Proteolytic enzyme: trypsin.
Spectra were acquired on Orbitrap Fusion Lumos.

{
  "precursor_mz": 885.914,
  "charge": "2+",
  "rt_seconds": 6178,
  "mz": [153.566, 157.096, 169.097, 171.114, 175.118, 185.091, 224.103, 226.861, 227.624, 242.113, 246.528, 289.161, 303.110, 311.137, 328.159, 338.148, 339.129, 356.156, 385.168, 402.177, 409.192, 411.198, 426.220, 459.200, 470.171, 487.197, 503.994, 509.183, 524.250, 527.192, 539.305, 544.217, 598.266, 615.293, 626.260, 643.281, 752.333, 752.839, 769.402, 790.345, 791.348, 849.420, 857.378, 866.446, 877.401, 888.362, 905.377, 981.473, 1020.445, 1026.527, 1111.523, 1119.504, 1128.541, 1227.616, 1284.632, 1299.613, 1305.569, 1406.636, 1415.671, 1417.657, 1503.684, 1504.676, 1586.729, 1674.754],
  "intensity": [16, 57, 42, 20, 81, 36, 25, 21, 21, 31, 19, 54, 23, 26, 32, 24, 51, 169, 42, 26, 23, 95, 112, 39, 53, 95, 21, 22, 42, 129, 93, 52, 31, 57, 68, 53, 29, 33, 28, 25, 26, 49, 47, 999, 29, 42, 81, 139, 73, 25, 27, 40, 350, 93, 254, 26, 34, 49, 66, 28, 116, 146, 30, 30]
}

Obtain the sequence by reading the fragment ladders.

Charge 2+ and m/z 885.914 put the neutral mass of the precursor at 1769.813 Da.

Take water plus a proton (19.018) as the start and read the y series from the C-terminus:
y1 175.118: +156.100 = R
y2 289.161: +114.043 = N
y3 426.220: +137.059 = H
y4 539.305: +113.085 = L/I
y6 769.402: +230.097 = possibly E + T, or M + V
y7 866.446: +97.044 = P
y8 981.473: +115.027 = D
y9 1128.541: +147.068 = F
y10 1227.616: +99.075 = V
y11 1284.632: +57.016 = G
y12 1415.671: +131.039 = M
y14 1586.729: +171.058 = possibly G + N
MH+ minus the last y ion: 184.09 = possibly P + S

b ions: N-terminus first, starting mass one proton (1.007):
b2 185.091: +184.084 = possibly P + S
b3 242.113: +57.022 = G
b4 356.156: +114.043 = N
b5 487.197: +131.041 = M
b6 544.217: +57.020 = G
b7 643.281: +99.064 = V
b8 790.345: +147.064 = F
b9 905.377: +115.032 = D

The steps fix {184.084}GNMGVFDP{230.097}LHNR, where a mass stands for residues that they leave open. L = Leu or Ile.

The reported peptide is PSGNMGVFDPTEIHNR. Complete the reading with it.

The gap of 184.084 is PS, calculated 184.085.
The gap of 230.097 is TE, calculated 230.090.
Peptide mass: 1769.816 Da (calculated).

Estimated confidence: 0.99
Fragment annotation:
157.096  a2
175.118  y1
185.091  b2
224.103  b3-H2O
242.113  b3
289.161  y2
303.110  GNM internal
328.159  a4
338.148  b4-H2O
339.129  b4-NH3
356.156  b4
402.177  NMGV internal
409.192  y3-NH3
426.220  y3
459.200  a5
470.171  b5-NH3
487.197  b5
527.192  b6-NH3
539.305  y4
544.217  b6
615.293  a7
626.260  b7-NH3
643.281  b7
769.402  y6
790.345  b8
791.348  b8+i
849.420  y7-NH3
866.446  y7
877.401  prec-NH3²⁺
888.362  b9-NH3
905.377  b9
981.473  y8
1111.523  y9-NH3
1128.541  y9
1227.616  y10
1284.632  y11
1415.671  y12
1586.729  y14